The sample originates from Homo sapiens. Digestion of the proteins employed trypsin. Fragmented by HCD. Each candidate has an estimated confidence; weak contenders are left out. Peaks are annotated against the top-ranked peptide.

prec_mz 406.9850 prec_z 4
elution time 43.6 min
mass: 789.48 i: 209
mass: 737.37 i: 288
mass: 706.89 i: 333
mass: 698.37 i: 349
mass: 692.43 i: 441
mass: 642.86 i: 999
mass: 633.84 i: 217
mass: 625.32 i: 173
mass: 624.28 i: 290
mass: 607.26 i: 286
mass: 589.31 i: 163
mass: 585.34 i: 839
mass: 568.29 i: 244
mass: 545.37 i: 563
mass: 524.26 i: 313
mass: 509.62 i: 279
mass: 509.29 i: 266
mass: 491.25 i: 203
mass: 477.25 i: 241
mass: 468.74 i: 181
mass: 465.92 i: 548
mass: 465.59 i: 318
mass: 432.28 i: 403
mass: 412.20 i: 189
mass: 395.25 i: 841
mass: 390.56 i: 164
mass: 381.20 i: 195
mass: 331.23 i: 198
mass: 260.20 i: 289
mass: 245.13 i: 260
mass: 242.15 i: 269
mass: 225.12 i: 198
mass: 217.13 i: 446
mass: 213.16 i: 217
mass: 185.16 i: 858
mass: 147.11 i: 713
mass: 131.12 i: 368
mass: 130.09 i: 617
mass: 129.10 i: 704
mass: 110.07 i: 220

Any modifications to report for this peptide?
Yes, it bears deamidation on N4.

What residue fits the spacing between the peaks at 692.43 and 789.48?
Between the peaks lies a gap of 97.05, matching proline (P), for which the residue mass is 97.05.

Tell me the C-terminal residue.
Lysine, i.e. K.

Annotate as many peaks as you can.
  642.86 y11++
  185.16 a2
  395.25 y7++
  585.34 y10++
  147.11 y1
  129.10 y1-H2O
  130.09 y1-NH3
  545.37 y5
  217.13 int. PF-CO
  692.43 y6
  432.28 y4
  698.37 y12-NH3++
  706.89 y12++
  260.20 y2
  509.62 y13+++ 13C
  242.15 int. LQ
  509.29 y13+++
  245.13 int. PF
  110.07 immonium H
  213.16 b2
  789.48 y7
  331.23 y3
  381.20 int. SRH
  390.56 y10+++

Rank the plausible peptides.
VLQN[+0.9840]SRHPFLTALK
Match probability: 95%

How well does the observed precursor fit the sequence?
We calculate m/z 406.9847, so the error is +0.7 ppm.

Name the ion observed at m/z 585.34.
m/z 585.34 is labelled y10++, which refers to the last 10 residues (SRHPFLTALK), charge 2+.